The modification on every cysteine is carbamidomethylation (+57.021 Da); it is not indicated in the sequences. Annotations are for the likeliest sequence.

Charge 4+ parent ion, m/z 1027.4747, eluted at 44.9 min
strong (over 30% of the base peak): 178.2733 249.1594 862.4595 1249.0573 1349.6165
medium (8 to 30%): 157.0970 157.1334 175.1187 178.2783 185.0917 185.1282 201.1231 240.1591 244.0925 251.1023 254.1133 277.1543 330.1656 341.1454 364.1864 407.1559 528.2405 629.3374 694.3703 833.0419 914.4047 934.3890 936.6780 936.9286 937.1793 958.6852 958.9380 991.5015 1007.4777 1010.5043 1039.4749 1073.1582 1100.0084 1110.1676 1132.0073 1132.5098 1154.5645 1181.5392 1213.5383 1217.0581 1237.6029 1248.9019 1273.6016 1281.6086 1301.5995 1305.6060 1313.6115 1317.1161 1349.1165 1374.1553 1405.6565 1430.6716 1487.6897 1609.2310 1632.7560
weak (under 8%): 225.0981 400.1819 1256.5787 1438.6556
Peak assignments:
- internal SP-CO, 157.0970
- internal IA-CO, 157.1334
- y1, 175.1187
- internal SP, 185.0917
- internal IA, 185.1282
- internal IS, 201.1231
- internal QD, 244.0925
- a2, 249.1594
- internal YS, 251.1023
- b2, 277.1543
- b3, 364.1864
- internal PSSQ, 400.1819
- internal YQD, 407.1559
- internal PSSQQ, 528.2405
- y6, 694.3703
- y21^3, 833.0419
- y8, 862.4595
- y32^4, 936.6780
- y32^4 iso1, 936.9286
- y32^4 iso2, 937.1793
- y9, 991.5015
- y19-CH4SO^2, 1100.0084
- y19^2, 1132.0073
- y19^2 iso1, 1132.5098
- y10, 1154.5645
- y20-CH4SO^2, 1181.5392
- y20^2, 1213.5383
- y21-CH4SO^2, 1217.0581
- y11-CH4SO, 1237.6029
- y21^2, 1249.0573
- y22-CH4SO^2, 1273.6016
- y11, 1301.5995
- y22^2, 1305.6060
- y23-CH4SO^2, 1317.1161
- y23^2, 1349.1165
- y23^2 iso1, 1349.6165
- y24^2, 1405.6565
- y12, 1438.6556
Call: LYSPSSQQYQDISIAYGEHLMQEHM(ox)YEPAGLMFAR [0.90]
Monoisotopic mass: 4105.8649 Da | Mass error: +1.2 ppm | Bond coverage: 15 of 34 | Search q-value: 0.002 | Observed mass: 4105.870 Da

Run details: Protease for the digest: trypsin. Data were collected on Orbitrap Fusion Lumos.